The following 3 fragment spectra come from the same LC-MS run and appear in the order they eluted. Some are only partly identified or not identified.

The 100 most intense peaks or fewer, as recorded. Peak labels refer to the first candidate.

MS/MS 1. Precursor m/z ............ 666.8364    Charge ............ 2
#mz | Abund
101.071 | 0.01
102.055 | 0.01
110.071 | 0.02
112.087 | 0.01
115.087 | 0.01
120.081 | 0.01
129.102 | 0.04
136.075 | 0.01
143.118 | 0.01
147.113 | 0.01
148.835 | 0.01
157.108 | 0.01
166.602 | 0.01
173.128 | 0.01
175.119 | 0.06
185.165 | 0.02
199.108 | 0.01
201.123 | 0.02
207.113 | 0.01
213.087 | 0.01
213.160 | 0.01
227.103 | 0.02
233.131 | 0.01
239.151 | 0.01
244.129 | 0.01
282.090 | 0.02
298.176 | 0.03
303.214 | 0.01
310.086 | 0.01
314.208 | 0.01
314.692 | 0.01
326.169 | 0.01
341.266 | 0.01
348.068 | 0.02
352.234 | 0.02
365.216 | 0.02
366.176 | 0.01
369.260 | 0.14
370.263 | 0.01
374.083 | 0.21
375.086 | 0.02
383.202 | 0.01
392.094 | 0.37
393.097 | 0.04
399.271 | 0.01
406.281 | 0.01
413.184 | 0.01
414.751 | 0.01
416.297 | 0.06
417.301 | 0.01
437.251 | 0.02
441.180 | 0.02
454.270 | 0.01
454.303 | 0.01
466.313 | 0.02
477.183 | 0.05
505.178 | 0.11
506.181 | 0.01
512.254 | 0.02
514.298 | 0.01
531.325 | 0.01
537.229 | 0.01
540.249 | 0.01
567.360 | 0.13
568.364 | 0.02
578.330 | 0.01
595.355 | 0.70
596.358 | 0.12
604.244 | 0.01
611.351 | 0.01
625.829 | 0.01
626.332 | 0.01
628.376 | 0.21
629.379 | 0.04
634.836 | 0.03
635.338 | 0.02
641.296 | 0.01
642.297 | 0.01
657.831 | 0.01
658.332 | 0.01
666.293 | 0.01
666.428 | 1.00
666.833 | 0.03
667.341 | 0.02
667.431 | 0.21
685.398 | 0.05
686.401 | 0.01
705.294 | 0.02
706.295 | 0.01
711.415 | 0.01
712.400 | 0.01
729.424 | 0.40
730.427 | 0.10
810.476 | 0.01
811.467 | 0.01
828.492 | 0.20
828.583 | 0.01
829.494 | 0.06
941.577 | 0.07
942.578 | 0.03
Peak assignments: 729.424 -> y6, 392.094 -> b3, 628.376 -> y5, 374.083 -> b3-18, 828.492 -> y7, 505.178 -> b4, 730.427 -> y6 M+1, 941.577 -> y8, 829.494 -> y7 M+1, 416.297 -> y3, 175.119 -> y1, 477.183 -> a4, 629.379 -> y5 M+1, 393.097 -> b3 M+1, 298.176 -> internal VTP, 634.836 -> parent-64(2+), 666.833 -> parent(2+), 942.578 -> y8 M+1, 441.180 -> b4-64, 635.338 -> parent-64(2+) M+1, 705.294 -> b6, 375.086 -> b3-18 M+1, 185.165 -> internal LV-28, 201.123 -> internal VT, 365.216 -> y6(2+), 667.341 -> parent(2+) M+1, 506.181 -> b4 M+1, 540.249 -> b5-64, 604.244 -> b5, 213.160 -> internal LV, 641.296 -> b6-64, 531.325 -> y4, 712.400 -> y6-17, 303.214 -> y2, 112.087 -> imm(R-17), 711.415 -> y6-18, 314.208 -> internal LVT, 314.692 -> y5(2+), 811.467 -> y7-17, 199.108 -> internal TP, 417.301 -> y3 M+1, 611.351 -> y5-17, 514.298 -> y4-17, 706.295 -> b6 M+1, 642.297 -> b6-64 M+1, 157.108 -> y1-18, 213.087 -> internal PD, 173.128 -> internal VT-28, 414.751 -> y7(2+), 326.169 -> internal PDL, 810.476 -> y7-18, 657.831 -> parent-18(2+), 399.271 -> y3-17
Candidate peptides:
#1 C[Pyro-carbamidomethyl]TM[Oxidation]LVTPDLKR	0.75

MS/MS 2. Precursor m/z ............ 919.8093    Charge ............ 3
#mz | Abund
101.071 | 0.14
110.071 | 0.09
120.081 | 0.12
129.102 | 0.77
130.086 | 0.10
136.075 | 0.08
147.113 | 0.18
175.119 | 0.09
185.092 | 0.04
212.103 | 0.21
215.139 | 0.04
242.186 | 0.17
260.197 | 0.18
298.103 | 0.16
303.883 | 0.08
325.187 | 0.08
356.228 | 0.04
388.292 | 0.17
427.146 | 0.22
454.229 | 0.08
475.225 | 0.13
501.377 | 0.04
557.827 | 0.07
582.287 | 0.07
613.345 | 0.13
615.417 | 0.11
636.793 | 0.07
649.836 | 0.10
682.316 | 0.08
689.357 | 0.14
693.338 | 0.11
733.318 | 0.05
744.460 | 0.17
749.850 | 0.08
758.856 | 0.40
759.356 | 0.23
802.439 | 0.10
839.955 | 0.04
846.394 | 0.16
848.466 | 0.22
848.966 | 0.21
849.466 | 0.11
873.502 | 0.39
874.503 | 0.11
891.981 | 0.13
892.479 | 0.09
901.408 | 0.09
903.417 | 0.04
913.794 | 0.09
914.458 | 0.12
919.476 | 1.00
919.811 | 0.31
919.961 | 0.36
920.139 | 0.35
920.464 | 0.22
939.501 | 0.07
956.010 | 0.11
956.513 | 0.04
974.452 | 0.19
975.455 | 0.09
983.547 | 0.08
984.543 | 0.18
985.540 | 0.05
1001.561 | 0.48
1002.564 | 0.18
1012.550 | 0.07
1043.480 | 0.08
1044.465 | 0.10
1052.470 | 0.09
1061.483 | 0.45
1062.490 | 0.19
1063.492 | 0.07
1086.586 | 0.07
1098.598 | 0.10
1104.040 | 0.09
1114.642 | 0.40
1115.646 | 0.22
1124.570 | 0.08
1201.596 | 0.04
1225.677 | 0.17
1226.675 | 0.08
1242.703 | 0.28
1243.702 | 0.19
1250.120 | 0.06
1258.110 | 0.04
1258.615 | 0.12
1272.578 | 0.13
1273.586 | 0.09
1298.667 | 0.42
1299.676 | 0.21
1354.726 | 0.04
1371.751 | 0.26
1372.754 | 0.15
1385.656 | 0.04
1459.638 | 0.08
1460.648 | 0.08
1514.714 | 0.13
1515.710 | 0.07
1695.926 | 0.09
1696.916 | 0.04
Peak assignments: 919.476 -> parent(3+), 129.102 -> y1-18, 1001.561 -> y8, 1061.483 -> b10, 1114.642 -> y9, 873.502 -> y7, 920.139 -> parent(3+) M+2, 919.811 -> parent(3+) M+1, 1242.703 -> y10, 1371.751 -> y11, 1115.646 -> y9 M+1, 848.466 -> y14(2+), 212.103 -> internal PN, 848.966 -> y14(2+) M+1, 974.452 -> b9, 1062.490 -> b10 M+1, 1243.702 -> y10 M+1, 984.543 -> y8-18 M+1, 260.197 -> y2, 147.113 -> y1, 1002.564 -> y8 M+1, 388.292 -> y3, 1225.677 -> y10-17, 744.460 -> y6, 242.186 -> b2, 846.394 -> b7, 1372.754 -> y11 M+1, 101.071 -> imm(Q), 1514.714 -> b14, 1272.578 -> b12, 891.981 -> y15(2+), 613.345 -> y10-17(2+), 1258.615 -> y22(2+) M+1, 615.417 -> y5, 849.466 -> y14(2+) M+2, 874.503 -> y7 M+1, 693.338 -> b13(2+), 956.010 -> y17(2+), 130.086 -> y1-17, 1044.465 -> b10-17, 913.794 -> parent-17(3+), 892.479 -> y15(2+) M+1, 975.455 -> b9 M+1, 1273.586 -> b12 M+1, 1695.926 -> y14, 454.229 -> internal PNLE, 983.547 -> y8-18, 1226.675 -> y10-17 M+1, 325.187 -> internal PNL, 1043.480 -> b10-18, 636.793 -> b12(2+), 1063.492 -> b10 M+2, 1012.550 -> y18(2+), 557.827 -> y9(2+), 1515.710 -> b14 M+1, 582.287 -> internal PNLEQ, 985.540 -> y8-18 M+2, 956.513 -> y17(2+) M+1, 839.955 -> y14-17(2+), 903.417 -> b8, 501.377 -> y4, 356.228 -> b3, 1385.656 -> b13, 1696.916 -> y14 M+1, 1354.726 -> y11-17, 185.092 -> internal SP, 1258.110 -> y22(2+)
Candidate peptides:
#1 LKNC[Carbamidomethyl]GC[Carbamidomethyl]LGASPNLEQLQEENLKLK selected as M+1	0.99
Molecular formula: C116H198N34O39S2
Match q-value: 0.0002

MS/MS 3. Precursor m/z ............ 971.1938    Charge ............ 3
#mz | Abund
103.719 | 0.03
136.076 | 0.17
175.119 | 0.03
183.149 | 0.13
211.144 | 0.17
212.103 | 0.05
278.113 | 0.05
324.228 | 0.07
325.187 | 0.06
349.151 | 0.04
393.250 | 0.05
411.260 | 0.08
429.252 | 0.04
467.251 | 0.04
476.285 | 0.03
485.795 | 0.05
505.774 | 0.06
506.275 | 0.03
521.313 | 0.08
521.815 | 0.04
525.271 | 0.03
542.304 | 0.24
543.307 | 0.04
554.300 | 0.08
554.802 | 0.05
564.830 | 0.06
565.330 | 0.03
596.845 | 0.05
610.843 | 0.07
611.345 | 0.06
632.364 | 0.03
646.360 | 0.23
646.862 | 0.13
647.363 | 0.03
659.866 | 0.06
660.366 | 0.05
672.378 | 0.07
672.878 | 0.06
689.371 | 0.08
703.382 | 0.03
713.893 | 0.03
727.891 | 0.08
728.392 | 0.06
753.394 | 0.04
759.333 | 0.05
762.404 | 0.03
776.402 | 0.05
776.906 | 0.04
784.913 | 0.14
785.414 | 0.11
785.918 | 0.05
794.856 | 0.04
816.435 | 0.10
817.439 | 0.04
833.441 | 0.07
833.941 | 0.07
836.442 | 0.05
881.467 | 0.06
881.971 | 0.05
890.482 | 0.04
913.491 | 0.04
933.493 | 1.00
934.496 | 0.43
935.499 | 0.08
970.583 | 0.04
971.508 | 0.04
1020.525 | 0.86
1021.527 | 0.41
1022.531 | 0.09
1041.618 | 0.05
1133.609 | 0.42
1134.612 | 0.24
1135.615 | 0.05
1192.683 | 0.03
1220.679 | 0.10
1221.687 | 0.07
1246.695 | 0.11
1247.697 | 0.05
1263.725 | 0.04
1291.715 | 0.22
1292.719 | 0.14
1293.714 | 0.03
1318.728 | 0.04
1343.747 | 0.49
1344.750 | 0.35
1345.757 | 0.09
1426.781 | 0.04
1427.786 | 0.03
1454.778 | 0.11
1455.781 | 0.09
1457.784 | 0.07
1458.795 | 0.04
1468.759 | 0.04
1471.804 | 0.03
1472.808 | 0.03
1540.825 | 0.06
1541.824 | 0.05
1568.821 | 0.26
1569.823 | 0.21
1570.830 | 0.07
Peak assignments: 933.493 -> y8, 1020.525 -> y9, 1343.747 -> y12, 934.496 -> y8 M+1, 1133.609 -> y10, 1021.527 -> y9 M+1, 1344.750 -> y12 M+1, 1568.821 -> b14, 1134.612 -> y10 M+1, 542.304 -> y5, 646.360 -> b12(2+), 1291.715 -> b12, 1569.823 -> b14 M+1, 136.076 -> imm(Y), 211.144 -> internal PI, 1292.719 -> b12 M+1, 784.913 -> b14(2+), 183.149 -> internal PI-28, 646.862 -> b12(2+) M+1, 1454.778 -> b13, 785.414 -> b14(2+) M+1, 1246.695 -> y11, 1220.679 -> b11, 816.435 -> b7, 1022.531 -> y9 M+2, 1345.757 -> y12 M+2, 1455.781 -> b13 M+1, 554.300 -> b10(2+), 935.499 -> y8 M+2, 727.891 -> b13(2+), 411.260 -> internal PLLS, 689.371 -> y6, 833.941 -> b15(2+) M+1, 833.441 -> b15(2+), 1457.784 -> y13, 1221.687 -> b11 M+1, 1570.830 -> b14 M+2, 324.228 -> internal PLL, 610.843 -> b11(2+), 672.378 -> y12(2+), 881.467 -> b16-17(2+), 325.187 -> internal PNI, 611.345 -> b11(2+) M+1, 505.774 -> b9(2+), 728.392 -> b13(2+) M+1, 672.878 -> y12(2+) M+1, 1540.825 -> a14, 1247.697 -> y11 M+1, 1541.824 -> a14 M+1, 836.442 -> y7, 212.103 -> internal PN, 554.802 -> b10(2+) M+1, 881.971 -> b16-17(2+) M+1, 1135.615 -> y10 M+2, 776.402 -> b14-17(2+), 278.113 -> internal YN, 785.918 -> b14(2+) M+2, 1426.781 -> a13, 1458.795 -> y13 M+1, 543.307 -> y5 M+1, 817.439 -> b7 M+1, 467.251 -> y8(2+), 349.151 -> internal AYN, 776.906 -> b14-17(2+) M+1, 1263.725 -> a12, 913.491 -> b8, 647.363 -> b12(2+) M+2, 1192.683 -> a11, 506.275 -> b9(2+) M+1, 1427.786 -> a13 M+1, 175.119 -> y1, 476.285 -> internal PPPIA, 1293.714 -> b12 M+2
Candidate peptides:
#1 YSPNIR[Methyl]APPPIAYNPLLSPFFPQAAR	0.80

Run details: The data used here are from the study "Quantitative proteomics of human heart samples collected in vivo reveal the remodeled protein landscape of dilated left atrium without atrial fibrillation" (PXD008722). The sample comes from Homo sapiens. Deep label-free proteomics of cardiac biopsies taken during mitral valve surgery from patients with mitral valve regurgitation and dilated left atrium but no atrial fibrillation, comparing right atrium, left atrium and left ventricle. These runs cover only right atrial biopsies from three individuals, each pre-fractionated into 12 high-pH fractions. Sample conditions: material: right atrium biopsy; clinical group: mitral valve regurgitation; fraction: 8. Protease: trypsin. Recorded with HCD fragmentation (instrument: Q Exactive).